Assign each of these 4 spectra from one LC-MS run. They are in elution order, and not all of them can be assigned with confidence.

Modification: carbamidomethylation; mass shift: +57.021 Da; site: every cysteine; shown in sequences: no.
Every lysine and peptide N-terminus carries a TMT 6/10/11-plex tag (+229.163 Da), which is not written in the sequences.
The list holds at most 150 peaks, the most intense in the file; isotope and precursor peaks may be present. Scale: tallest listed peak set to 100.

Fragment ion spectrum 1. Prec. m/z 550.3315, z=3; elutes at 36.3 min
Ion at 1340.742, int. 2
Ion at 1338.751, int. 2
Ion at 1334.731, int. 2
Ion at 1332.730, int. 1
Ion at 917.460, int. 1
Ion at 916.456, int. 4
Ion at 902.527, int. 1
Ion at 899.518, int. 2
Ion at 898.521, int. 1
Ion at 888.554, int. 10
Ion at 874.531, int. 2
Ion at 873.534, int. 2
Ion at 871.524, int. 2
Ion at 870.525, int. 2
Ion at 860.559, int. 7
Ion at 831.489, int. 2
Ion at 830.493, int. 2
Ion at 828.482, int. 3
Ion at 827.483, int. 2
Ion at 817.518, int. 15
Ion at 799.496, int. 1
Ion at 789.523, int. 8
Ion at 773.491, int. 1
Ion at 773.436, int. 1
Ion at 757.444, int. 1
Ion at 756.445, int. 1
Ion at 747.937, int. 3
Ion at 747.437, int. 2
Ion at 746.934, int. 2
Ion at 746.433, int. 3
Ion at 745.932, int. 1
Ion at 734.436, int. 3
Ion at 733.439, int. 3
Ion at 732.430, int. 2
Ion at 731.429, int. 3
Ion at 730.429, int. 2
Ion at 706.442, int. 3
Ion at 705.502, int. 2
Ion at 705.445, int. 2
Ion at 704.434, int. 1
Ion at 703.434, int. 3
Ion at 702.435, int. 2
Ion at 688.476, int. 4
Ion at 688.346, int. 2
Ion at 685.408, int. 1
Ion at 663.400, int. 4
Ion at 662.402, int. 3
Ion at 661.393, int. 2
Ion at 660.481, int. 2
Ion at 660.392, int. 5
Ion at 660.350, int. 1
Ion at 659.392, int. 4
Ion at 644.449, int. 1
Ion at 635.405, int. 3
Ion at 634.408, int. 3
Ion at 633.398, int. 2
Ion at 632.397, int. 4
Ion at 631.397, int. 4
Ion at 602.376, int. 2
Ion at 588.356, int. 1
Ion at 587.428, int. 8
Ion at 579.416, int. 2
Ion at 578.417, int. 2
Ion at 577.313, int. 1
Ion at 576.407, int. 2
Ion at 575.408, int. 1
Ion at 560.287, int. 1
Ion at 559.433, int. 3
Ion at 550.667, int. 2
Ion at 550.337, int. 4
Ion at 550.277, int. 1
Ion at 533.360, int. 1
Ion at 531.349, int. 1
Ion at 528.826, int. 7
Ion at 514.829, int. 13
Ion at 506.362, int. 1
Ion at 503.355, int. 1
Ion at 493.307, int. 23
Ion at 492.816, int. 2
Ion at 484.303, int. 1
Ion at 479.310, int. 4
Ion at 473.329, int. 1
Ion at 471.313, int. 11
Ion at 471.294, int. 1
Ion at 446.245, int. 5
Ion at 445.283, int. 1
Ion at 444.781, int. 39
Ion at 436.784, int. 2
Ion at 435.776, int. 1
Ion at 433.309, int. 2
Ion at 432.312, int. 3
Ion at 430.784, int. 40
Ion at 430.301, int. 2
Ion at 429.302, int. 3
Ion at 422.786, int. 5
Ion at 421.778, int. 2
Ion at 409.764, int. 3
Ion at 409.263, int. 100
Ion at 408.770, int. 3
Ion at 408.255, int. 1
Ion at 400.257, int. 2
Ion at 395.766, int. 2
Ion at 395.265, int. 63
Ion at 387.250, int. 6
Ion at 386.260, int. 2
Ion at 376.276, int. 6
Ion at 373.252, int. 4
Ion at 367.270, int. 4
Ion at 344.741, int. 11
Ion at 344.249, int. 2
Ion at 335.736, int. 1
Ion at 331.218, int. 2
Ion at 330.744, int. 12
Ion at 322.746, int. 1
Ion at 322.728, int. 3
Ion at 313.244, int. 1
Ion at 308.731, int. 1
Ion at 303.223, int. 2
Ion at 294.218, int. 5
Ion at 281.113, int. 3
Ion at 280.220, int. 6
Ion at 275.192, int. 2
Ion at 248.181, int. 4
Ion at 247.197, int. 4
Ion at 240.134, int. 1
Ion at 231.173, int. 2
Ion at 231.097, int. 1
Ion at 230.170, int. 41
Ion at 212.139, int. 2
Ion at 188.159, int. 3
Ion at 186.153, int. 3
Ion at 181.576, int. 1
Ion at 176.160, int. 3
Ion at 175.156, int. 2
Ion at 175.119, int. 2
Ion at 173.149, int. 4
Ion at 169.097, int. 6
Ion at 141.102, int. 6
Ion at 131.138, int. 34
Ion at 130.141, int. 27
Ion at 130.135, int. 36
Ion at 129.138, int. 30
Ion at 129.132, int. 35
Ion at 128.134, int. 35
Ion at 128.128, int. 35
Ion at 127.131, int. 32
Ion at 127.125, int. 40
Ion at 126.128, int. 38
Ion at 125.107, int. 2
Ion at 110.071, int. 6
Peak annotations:
- 376.276: y1 +K
- 367.270: y2 2+ +K
- 602.376: y6 2+
- 331.218: b1 +T
- 446.245: b2 +D
- 560.287: b3 +N
- 688.346: b4 +Q
- 916.456: b6 +LD
- 303.223: a1
- 660.350: a4
- 550.337: prec 3+
- 230.170: intact tag
- 126.128: reporter
- 127.125: reporter
- 127.131: reporter
- 128.128: reporter
- 128.134: reporter
- 129.132: reporter
- 129.138: reporter
- 130.135: reporter
- 130.141: reporter
- 131.138: reporter
- 231.173: intact tag iso1
- 550.667: prec 3+ iso1
- 917.460: b6 iso1
Interpretation: TDNQLDKK [0.50]

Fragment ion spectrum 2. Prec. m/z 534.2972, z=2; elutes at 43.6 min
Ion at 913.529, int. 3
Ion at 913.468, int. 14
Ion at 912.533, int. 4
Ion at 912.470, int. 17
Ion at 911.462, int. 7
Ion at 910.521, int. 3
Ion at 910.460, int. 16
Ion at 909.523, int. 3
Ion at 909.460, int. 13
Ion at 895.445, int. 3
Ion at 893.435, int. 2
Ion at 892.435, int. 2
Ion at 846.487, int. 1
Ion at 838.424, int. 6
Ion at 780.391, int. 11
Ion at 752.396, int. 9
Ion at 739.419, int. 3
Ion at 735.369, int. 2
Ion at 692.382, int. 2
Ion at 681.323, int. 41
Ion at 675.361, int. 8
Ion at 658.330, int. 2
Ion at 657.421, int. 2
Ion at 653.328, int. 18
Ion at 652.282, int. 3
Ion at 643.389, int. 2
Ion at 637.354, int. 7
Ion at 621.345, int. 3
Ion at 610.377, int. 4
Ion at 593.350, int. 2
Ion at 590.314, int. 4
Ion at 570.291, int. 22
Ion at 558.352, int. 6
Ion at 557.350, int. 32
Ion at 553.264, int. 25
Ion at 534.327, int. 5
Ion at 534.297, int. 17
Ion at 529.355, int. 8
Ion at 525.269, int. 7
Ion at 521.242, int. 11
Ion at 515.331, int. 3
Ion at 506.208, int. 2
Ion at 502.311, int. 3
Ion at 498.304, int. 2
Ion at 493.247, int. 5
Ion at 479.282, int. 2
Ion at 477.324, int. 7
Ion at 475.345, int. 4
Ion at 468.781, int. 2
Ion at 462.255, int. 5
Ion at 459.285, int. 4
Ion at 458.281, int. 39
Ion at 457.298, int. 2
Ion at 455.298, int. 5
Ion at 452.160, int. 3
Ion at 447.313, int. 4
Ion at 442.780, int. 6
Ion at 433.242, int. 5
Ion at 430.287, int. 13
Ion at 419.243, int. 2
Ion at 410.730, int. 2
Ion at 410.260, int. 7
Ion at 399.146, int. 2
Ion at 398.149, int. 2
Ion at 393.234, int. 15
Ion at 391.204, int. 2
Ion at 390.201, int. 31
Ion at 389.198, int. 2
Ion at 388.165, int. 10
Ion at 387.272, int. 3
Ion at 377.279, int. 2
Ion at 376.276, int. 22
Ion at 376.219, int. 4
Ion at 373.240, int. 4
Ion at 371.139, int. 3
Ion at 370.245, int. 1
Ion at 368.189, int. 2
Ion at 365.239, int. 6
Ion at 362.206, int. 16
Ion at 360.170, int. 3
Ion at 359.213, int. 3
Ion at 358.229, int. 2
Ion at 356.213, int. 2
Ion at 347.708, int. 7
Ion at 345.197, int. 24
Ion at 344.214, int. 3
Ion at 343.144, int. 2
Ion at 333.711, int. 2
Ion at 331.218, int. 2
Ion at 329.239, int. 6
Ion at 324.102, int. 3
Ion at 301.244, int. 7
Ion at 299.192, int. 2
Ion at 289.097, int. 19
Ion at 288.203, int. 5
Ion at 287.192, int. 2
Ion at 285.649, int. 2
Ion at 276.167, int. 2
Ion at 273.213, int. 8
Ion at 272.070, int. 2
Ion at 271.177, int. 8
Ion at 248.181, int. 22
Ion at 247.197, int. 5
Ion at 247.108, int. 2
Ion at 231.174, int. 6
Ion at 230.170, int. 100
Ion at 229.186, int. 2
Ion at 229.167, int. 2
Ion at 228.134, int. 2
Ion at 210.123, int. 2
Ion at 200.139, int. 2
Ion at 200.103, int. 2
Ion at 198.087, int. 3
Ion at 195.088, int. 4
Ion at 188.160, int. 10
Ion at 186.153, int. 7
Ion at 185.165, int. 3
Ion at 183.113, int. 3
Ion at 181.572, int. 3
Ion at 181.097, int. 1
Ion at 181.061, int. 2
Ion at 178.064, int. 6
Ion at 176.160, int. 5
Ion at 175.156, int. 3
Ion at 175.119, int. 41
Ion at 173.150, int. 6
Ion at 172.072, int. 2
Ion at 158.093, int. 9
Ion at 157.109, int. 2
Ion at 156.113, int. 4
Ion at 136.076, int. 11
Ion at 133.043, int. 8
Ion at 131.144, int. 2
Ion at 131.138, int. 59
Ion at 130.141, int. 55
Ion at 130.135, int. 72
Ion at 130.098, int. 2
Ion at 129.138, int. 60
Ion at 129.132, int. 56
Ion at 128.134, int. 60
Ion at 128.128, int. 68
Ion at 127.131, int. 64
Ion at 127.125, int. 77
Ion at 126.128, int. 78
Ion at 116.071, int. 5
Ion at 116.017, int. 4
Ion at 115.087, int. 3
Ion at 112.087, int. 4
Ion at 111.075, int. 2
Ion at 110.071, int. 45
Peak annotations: none
Interpretation: unassigned

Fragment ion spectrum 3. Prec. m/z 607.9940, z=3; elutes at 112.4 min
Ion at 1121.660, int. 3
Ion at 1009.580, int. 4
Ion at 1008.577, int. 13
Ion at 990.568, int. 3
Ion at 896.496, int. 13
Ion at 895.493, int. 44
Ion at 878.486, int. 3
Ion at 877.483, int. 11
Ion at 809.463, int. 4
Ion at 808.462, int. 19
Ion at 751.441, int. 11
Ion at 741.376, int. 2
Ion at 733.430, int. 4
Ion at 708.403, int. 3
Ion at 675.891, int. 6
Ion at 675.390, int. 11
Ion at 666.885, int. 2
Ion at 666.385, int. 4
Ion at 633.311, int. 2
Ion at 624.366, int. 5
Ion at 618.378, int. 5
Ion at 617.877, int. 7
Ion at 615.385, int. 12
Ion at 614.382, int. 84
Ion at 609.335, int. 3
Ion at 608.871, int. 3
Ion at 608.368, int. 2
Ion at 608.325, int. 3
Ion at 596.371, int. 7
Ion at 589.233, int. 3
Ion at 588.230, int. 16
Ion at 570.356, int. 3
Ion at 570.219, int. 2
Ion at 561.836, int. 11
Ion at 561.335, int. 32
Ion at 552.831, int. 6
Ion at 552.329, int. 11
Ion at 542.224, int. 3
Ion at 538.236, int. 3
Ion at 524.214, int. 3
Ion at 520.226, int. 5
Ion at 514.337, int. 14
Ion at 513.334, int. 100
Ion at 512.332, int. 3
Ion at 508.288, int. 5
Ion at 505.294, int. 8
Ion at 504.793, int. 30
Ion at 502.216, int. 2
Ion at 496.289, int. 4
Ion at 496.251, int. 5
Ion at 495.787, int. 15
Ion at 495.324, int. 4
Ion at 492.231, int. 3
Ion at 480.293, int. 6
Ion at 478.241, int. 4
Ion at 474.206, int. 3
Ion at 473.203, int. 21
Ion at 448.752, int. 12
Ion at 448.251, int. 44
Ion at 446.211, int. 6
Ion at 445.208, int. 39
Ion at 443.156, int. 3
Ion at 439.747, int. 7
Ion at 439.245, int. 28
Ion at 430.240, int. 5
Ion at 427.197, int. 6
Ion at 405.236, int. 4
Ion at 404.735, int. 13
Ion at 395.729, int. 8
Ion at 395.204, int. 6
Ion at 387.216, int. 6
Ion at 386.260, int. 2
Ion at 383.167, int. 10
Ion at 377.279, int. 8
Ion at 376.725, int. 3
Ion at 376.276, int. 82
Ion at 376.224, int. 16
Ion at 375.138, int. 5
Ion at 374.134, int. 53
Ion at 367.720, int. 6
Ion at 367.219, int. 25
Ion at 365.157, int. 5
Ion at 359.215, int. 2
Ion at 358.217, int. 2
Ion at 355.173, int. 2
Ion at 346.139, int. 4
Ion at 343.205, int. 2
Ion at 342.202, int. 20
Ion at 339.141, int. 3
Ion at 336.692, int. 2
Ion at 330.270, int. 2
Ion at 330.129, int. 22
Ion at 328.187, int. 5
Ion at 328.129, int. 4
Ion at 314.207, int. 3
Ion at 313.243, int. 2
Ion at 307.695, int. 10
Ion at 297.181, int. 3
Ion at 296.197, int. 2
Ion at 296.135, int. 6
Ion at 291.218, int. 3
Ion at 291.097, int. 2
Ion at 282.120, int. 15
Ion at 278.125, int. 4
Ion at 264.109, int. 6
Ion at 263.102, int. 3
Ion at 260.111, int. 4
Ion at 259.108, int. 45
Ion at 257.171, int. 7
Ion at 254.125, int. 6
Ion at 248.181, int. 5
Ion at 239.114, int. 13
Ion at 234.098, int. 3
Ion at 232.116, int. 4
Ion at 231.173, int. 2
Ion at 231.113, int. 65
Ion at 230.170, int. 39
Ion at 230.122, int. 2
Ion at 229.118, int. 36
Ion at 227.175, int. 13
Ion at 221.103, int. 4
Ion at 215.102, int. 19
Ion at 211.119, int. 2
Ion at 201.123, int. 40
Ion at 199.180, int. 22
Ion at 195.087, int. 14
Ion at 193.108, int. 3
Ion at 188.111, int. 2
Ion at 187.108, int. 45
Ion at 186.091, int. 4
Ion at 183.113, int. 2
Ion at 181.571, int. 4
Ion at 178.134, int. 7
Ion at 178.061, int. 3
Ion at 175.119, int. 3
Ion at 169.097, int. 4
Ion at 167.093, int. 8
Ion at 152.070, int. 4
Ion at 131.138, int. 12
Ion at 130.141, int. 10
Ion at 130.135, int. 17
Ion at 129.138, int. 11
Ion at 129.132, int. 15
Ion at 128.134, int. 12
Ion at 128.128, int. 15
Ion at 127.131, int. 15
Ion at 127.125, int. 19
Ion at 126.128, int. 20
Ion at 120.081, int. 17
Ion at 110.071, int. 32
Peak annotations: none
Interpretation: none found

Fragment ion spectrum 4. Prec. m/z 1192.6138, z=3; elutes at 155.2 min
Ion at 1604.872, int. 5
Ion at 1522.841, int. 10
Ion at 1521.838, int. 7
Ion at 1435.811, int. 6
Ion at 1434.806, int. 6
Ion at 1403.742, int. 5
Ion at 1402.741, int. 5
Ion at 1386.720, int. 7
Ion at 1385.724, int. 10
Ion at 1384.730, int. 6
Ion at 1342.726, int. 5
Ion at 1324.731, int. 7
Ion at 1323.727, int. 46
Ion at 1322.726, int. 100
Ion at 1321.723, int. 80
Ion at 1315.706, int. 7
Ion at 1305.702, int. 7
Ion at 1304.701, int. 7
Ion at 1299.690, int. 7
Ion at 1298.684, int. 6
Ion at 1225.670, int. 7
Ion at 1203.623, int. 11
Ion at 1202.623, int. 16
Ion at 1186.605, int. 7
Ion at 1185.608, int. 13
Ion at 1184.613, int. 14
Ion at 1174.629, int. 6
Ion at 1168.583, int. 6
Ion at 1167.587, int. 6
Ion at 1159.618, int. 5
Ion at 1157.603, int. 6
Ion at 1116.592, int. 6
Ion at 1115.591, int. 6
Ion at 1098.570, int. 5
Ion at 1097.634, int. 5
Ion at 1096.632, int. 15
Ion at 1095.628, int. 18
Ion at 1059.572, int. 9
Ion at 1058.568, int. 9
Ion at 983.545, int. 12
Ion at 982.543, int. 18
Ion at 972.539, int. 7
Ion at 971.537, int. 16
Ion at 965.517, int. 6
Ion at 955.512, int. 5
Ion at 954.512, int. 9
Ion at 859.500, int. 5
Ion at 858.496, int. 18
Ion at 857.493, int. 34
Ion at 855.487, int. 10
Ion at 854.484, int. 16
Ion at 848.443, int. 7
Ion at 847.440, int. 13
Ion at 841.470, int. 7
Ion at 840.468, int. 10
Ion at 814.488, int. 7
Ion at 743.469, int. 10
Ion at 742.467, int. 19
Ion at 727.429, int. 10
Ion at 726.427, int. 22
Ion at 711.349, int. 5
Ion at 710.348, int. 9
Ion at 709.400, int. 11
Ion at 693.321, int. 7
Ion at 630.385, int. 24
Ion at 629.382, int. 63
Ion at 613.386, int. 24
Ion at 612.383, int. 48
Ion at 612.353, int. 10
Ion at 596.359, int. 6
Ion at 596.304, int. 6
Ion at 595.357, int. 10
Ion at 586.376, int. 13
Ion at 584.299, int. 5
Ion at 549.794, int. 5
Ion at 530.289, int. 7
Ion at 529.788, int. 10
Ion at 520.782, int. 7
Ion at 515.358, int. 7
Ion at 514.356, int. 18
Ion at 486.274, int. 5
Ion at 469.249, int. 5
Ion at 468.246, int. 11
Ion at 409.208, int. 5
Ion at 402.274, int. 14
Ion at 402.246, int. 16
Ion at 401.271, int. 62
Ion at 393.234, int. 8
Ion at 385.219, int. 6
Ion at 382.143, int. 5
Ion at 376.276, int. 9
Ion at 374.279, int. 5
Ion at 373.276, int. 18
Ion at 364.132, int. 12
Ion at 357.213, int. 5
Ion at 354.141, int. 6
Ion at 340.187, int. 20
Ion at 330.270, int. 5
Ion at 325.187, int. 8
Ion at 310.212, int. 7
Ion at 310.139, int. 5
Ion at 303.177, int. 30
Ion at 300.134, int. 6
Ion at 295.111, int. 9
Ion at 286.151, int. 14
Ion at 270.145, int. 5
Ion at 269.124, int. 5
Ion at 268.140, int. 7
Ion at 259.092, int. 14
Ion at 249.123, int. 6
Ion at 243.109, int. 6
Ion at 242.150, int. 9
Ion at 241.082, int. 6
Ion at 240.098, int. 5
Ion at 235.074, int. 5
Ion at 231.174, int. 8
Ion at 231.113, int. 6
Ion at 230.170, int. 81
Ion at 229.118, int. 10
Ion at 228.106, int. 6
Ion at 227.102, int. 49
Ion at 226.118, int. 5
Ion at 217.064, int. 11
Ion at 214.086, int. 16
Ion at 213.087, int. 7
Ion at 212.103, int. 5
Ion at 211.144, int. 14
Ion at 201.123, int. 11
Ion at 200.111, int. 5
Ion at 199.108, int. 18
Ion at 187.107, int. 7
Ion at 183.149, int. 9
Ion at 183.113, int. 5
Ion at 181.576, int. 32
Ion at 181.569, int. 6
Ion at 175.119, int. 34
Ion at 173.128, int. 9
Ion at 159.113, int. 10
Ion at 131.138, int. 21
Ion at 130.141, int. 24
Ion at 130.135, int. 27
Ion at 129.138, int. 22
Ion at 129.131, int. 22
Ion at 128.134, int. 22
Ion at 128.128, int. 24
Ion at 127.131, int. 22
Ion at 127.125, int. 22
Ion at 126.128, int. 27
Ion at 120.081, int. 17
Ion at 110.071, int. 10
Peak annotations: none
Interpretation: no peptide assigned

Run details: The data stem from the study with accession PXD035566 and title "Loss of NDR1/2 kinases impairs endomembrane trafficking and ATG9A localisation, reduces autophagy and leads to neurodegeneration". The sample comes from Mus musculus. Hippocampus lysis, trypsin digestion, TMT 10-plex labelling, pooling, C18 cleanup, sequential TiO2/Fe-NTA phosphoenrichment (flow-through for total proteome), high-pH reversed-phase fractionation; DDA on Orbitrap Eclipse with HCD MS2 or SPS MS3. Sample conditions: strain: C57BL/6J background; material: hippocampus; time: postnatal day 20; extract: total proteome (phospho-enrichment flow-through), high-pH reversed-phase fraction; tmt mix: 5 control and 5 Ndr1/2 double knockout hippocampi; fraction: high-pH fraction 4. The digestion used trypsin. The instrument was Orbitrap Eclipse, and the fragmentation method was HCD.